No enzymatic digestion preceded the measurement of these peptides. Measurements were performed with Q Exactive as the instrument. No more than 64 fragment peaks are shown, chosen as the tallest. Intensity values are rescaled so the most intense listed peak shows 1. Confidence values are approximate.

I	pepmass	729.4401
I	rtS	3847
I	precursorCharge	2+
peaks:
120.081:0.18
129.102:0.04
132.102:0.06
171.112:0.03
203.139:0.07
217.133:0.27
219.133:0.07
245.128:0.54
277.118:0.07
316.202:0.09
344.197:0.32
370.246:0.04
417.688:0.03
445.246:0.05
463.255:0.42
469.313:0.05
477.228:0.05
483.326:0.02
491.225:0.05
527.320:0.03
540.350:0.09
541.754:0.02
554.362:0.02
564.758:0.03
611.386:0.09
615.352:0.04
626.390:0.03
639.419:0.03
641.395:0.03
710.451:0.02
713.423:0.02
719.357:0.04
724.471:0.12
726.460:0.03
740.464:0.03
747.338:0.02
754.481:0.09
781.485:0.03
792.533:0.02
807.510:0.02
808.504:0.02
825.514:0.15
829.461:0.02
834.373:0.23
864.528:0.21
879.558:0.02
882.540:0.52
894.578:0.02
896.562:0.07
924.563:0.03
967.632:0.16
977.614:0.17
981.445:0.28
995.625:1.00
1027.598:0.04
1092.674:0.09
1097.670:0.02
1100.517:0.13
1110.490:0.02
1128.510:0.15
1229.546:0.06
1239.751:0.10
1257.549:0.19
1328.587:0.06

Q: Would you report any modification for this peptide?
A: None.

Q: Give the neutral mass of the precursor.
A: In daltons, 1456.866, from (m/z − 1.00728) × 2.

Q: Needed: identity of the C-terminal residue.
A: It is threonine (T).

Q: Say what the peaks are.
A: 995.625 (b11); 245.128 (internal PF); 882.540 (b10); 463.255 (y4); 344.197 (internal PFV); 217.133 (internal PF-CO); 864.528 (b10-H2O); 120.081 (immonium F); 977.614 (b11-H2O); 967.632 (a11); 825.514 (b9); 724.471 (b8); 1239.751 (b13); 540.350 (b6); 611.386 (b7); 1092.674 (b12); 219.133 (y2); 469.313 (b5); 445.246 (y4-H2O); 615.352 (y6-H2O); 370.246 (b4); 171.112 (b2); 807.510 (b9-H2O)

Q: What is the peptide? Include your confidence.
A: VAAKVAALTGLPFVT
Probability: 0.99
Could also be: none close
Likely interfering peptide: SPRSYQDFFEAI (2+, m/z 730.35): 132.102 (y1); 203.139 (y2); 834.373 (b7); 981.445 (b8); 1128.510 (b9); 1257.549 (b10); 1328.587 (b11)